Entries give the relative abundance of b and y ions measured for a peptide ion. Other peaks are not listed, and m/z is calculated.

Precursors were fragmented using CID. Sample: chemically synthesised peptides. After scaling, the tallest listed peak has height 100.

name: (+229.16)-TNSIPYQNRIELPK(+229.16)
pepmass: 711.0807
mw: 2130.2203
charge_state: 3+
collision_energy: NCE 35
#ProductMz, Relative intensity, ion
331.22, 7, b(1)
376.28, 27, y(1)
445.26, 10, b(2)
473.33, 100, y(2)
492.82, 5, y(6)^2+
532.29, 32, b(3)
549.85, 10, y(7)^2+
586.41, 49, y(3)
613.87, 5, y(8)^2+
645.38, 93, b(4)
652.35, 29, b(9)^2+
695.41, 10, y(9)^2+
715.46, 5, y(4)
743.93, 63, y(10)^2+
773.41, 100, b(11)^2+
800.47, 22, y(11)^2+
828.54, 24, y(5)
829.96, 27, b(12)^2+
843.99, 22, y(12)^2+
878.48, 7, b(13)^2+
901.01, 44, y(13)^2+
905.49, 12, b(6)
1033.55, 10, b(7)
1147.59, 7, b(8)
1486.86, 10, y(10)
1545.82, 2, b(11)
1658.91, 2, b(12)

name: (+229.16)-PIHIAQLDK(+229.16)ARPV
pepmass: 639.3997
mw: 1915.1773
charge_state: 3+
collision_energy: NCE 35
#ProductMz, Relative intensity, ion
215.14, 9, y(2)
289.19, 9, b(3)^2+
345.73, 14, b(4)^2+
371.24, 7, y(3)
381.25, 7, b(5)^2+
400.27, 100, y(5)^2+
440.31, 30, b(2)
442.28, 11, y(4)
445.28, 23, b(6)^2+
457.78, 11, y(6)^2+
514.33, 18, y(7)^2+
559.33, 23, b(8)^2+
577.37, 36, b(3)
578.36, 20, y(8)^2+
613.87, 34, y(9)^2+
670.42, 36, y(10)^2+
690.45, 20, b(4)
737.96, 18, b(9)^2+
738.95, 68, y(11)^2+
761.49, 11, b(5)
773.48, 34, b(10)^2+
795.49, 18, y(12)^2+
799.54, 25, y(5)
851.53, 11, b(11)^2+
889.55, 9, b(6)
914.56, 14, y(6)
1002.63, 5, b(7)
1027.65, 7, y(7)
1117.66, 34, b(8)
1155.70, 7, y(8)
1226.74, 14, y(9)
1339.83, 5, y(10)

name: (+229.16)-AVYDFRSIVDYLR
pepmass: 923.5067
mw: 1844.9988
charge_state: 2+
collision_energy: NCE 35
#ProductMz, Relative intensity, ion
301.21, 6, b(1)
400.28, 9, b(2)
433.24, 1, y(7)^2+
451.27, 75, y(3)
491.27, 1, b(6)^2+
563.34, 7, b(3)
566.29, 3, y(4)
584.83, 23, y(9)^2+
640.86, 1, b(9)^2+
642.34, 1, y(10)^2+
665.36, 2, y(5)
678.37, 100, b(4)
698.38, 26, b(10)^2+
723.87, 2, y(11)^2+
773.41, 1, y(12)^2+
778.45, 5, y(6)
779.91, 9, b(11)^2+
825.43, 3, b(5)
836.45, 11, b(12)^2+
865.48, 13, y(7)
981.54, 6, b(6)
1021.58, 1, y(8)
1068.57, 1, b(7)
1168.65, 50, y(9)
1181.65, 2, b(8)
1280.72, 4, b(9)
1283.67, 2, y(10)
1395.75, 100, b(10)
1446.74, 1, y(11)
1558.81, 3, b(11)
1671.89, 11, b(12)

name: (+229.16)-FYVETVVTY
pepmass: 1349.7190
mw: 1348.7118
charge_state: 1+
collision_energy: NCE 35
#ProductMz, Relative intensity, ion
540.30, 9, b(2)
639.37, 11, b(3)
768.41, 23, b(4)
869.46, 35, b(5)
968.53, 69, b(6)
1067.60, 100, b(7)
1168.65, 47, b(8)

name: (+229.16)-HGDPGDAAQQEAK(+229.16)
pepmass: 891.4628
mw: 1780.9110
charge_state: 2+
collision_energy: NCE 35
#ProductMz, Relative intensity, ion
367.23, 6, b(1)
376.28, 3, y(1)
424.25, 4, b(2)
447.31, 8, y(2)
487.78, 1, y(7)^2+
539.28, 74, b(3)
539.76, 17, b(9)^2+
576.36, 4, y(3)
622.33, 4, y(10)^2+
668.31, 1, b(11)^2+
693.35, 4, b(5)
704.41, 2, y(4)
808.38, 27, b(6)
832.47, 4, y(5)
950.45, 2, b(8)
974.55, 33, y(7)
1089.57, 2, y(8)
1243.65, 100, y(10)
1335.61, 3, b(11)
1358.67, 1, y(11)
1406.65, 2, b(12)
1415.70, 6, y(12)

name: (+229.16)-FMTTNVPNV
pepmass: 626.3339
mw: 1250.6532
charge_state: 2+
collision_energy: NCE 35
#ProductMz, Relative intensity, ion
232.13, 2, y(2)
329.18, 61, y(3)
428.25, 2, y(4)
609.33, 3, b(3)
824.42, 3, b(5)
923.49, 100, b(6)

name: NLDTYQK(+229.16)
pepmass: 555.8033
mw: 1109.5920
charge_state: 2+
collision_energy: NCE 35
#ProductMz, Relative intensity, ion
228.13, 27, b(2)
343.16, 10, b(3)
376.28, 59, y(1)
442.24, 13, y(5)^2+
444.21, 29, b(4)
498.78, 10, y(6)^2+
504.33, 100, y(2)
607.27, 30, b(5)
667.40, 44, y(3)
735.33, 20, b(6)
768.45, 37, y(4)
883.47, 60, y(5)

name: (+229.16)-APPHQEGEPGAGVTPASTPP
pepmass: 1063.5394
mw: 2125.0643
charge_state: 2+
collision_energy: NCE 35
#ProductMz, Relative intensity, ion
472.24, 6, y(5)
569.29, 21, y(6)
615.31, 12, b(10)^2+
632.37, 12, b(4)
650.83, 12, b(11)^2+
670.34, 12, y(7)
679.34, 12, b(12)^2+
728.87, 53, b(13)^2+
760.43, 15, b(5)
769.41, 3, y(8)
779.40, 35, b(14)^2+
827.92, 24, b(15)^2+
863.44, 79, b(16)^2+
864.91, 21, y(18)^2+
889.47, 18, b(6)
906.96, 32, b(17)^2+
913.44, 6, y(19)^2+
946.49, 6, b(7)
954.49, 32, y(11)
957.48, 100, b(18)^2+
1006.01, 24, b(19)^2+
1051.54, 21, y(12)
1075.54, 79, b(8)
1229.61, 21, b(10)
1300.65, 24, b(11)
1456.74, 26, b(13)
1557.79, 32, b(14)
1654.84, 6, b(15)
1812.91, 3, b(17)
1825.87, 6, y(19)
1913.96, 24, b(18)

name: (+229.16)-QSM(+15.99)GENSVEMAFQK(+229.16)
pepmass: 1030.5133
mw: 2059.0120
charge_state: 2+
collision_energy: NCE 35
#ProductMz, Relative intensity, ion
358.23, 39, b(1)
376.28, 45, y(1)
445.26, 23, b(2)
504.33, 42, y(2)
592.30, 10, b(3)
649.32, 3, b(4)
651.40, 77, y(3)
722.44, 68, y(4)
734.87, 3, y(11)^2+
778.36, 32, b(5)
853.48, 100, y(5)
892.40, 23, b(6)
979.44, 23, b(7)
982.52, 84, y(6)
1078.50, 32, b(8)
1081.59, 32, y(7)
1168.62, 39, y(8)
1207.55, 52, b(9)
1282.67, 71, y(9)
1338.59, 26, b(10)
1409.62, 32, b(11)
1411.71, 10, y(10)
1468.73, 39, y(11)
1556.69, 23, b(12)
1615.77, 6, y(12)
1684.75, 29, b(13)
1702.80, 32, y(13)

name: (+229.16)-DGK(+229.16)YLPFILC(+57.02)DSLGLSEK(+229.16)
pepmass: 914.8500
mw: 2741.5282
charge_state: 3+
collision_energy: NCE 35
#ProductMz, Relative intensity, ion
345.20, 10, b(1)
376.28, 16, y(1)
380.24, 1, b(3)^2+
461.77, 8, b(4)^2+
505.32, 16, y(2)
518.32, 41, b(5)^2+
566.84, 4, b(6)^2+
592.35, 55, y(3)
640.38, 36, b(7)^2+
675.86, 1, y(10)^2+
696.92, 43, b(8)^2+
705.43, 26, y(4)
732.40, 1, y(11)^2+
753.46, 32, b(9)^2+
759.48, 4, b(3)
762.46, 100, y(5)
805.94, 1, y(12)^2+
833.48, 17, b(10)^2+
854.46, 7, y(13)^2+
875.54, 19, y(6)
890.99, 44, b(11)^2+
922.54, 6, b(4)
934.51, 33, b(12)^2+
962.57, 38, y(7)
991.05, 26, b(13)^2+
992.54, 2, y(15)^2+
1019.56, 85, b(14)^2+
1035.62, 30, b(5)
1076.10, 59, b(15)^2+
1077.60, 36, y(8)
1119.62, 20, b(16)^2+
1184.14, 17, b(17)^2+
1199.68, 20, y(17)^2+
1237.63, 29, y(9)
1279.75, 6, b(7)
1350.71, 18, y(10)
1392.83, 9, b(8)
1463.80, 3, y(11)
1505.91, 6, b(9)
1610.87, 1, y(12)
1707.92, 8, y(13)